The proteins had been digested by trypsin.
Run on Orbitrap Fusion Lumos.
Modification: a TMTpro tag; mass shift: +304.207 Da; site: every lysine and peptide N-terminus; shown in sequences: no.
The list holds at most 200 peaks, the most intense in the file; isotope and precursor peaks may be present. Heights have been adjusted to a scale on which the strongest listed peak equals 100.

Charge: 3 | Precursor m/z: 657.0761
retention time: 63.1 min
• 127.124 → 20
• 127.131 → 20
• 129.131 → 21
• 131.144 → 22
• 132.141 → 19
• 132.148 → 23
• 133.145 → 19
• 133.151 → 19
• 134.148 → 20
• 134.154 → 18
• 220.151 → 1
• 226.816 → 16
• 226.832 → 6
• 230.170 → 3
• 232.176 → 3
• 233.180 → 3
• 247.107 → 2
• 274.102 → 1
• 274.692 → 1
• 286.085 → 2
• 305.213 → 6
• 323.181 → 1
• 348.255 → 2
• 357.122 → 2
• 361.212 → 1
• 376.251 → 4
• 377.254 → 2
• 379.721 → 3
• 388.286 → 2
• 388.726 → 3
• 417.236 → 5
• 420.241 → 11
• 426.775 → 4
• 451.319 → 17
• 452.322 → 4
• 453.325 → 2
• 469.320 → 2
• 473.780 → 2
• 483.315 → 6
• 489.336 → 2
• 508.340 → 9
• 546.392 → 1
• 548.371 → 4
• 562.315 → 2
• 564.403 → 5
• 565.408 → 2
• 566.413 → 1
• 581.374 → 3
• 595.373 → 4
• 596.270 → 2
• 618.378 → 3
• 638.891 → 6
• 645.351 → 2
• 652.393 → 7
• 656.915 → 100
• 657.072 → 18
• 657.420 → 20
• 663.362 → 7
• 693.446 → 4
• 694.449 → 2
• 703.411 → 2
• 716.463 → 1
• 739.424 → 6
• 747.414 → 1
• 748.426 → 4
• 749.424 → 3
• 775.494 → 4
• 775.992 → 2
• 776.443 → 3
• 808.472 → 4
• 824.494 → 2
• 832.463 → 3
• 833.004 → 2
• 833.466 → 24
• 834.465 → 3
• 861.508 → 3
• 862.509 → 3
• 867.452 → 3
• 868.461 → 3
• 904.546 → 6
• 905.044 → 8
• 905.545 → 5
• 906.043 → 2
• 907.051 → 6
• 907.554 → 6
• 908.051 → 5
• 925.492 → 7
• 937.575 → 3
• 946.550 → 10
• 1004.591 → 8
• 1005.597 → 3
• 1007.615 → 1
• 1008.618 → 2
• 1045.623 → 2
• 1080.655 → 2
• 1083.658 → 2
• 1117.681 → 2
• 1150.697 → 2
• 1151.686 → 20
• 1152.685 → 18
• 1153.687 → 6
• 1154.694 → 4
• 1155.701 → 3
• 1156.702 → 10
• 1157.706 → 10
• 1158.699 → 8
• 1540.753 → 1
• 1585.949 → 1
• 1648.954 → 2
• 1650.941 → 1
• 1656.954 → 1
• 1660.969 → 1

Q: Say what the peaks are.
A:
tag reporter: 127.124
tag reporter: 127.131
tag reporter: 129.131
tag reporter: 131.144
tag reporter: 132.141
tag reporter: 132.148
tag reporter: 133.145
tag reporter: 133.151
tag reporter: 134.148
tag reporter: 134.154
whole tag: 305.213
b1: 420.241
b2^2: 426.775
y1: 451.319
y1+i: 452.322
y1+2i: 453.325
b3^2: 483.315
y2-18: 546.392
y2: 564.403
y2+i: 565.408
y2+2i: 566.413
b5^2: 581.374
b6^2: 638.891
precursor^3: 657.072
y3: 693.446
y3+i: 694.449
b7^2: 703.411
y8^2: 775.494
y8^2+i: 775.992
y4: 808.472
y6: 1004.591
y6+i: 1005.597
y7: 1117.681

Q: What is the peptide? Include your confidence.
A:
#1 N[+0.9840]KIPVDEIK 0.99

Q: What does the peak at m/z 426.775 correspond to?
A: The m/z 426.775 peak is b2^2, meaning the first 2 residues (NK), charge 2+.